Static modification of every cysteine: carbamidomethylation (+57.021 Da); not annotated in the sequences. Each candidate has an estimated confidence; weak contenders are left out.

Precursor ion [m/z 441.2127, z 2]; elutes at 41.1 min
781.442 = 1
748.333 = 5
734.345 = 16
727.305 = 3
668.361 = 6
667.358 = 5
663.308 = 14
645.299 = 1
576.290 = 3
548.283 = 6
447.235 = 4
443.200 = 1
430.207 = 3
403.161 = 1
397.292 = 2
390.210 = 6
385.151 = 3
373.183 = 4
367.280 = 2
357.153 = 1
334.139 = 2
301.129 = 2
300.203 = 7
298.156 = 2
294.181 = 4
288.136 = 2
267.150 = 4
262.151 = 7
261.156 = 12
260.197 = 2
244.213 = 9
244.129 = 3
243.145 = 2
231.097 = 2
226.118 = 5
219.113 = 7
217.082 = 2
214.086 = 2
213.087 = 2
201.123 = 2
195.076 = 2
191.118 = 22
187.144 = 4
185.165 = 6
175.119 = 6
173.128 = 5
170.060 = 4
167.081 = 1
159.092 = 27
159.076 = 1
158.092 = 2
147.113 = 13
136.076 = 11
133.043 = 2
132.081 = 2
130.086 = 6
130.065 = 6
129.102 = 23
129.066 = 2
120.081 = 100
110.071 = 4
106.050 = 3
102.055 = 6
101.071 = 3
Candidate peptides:
1. FADTWNK | 99%
PTMs: none
Precursor mass error: +3.3 ppm
Bond coverage: 6 of 6
Source protein: Chorein, putative (EHI_067970, C4LTZ3)
Order not shown by the fragments: none
Fragment annotation:
120.081 → Imm-F
129.102 → y1-H2O
130.086 → y1-NH3
147.113 → y1
159.092 → Imm-W
191.118 → a2
217.082 → int. DT
219.113 → b2
243.145 → y2-H2O
244.129 → y2-NH3
261.156 → y2
288.136 → int. TW
301.129 → int. WN
334.139 → b3
385.151 → int. DTW-H2O
403.161 → int. DTW
430.207 → y3-NH3
447.235 → y3
548.283 → y4
645.299 → y5-H2O
663.308 → y5
734.345 → y6

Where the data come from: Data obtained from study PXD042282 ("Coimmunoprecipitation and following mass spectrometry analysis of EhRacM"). Taxonomy: Entamoeba histolytica HM-1:IMSS. Experimental condition: strain: HM-1:IMSS; material: trophozoites; genotype: HA-EhRacM overexpression; treatment: DSP crosslinking; medium: BIS medium; extract: anti-HA co-immunoprecipitation eluate. The proteins were cleaved with trypsin. The measurements were made on Orbitrap Fusion Lumos.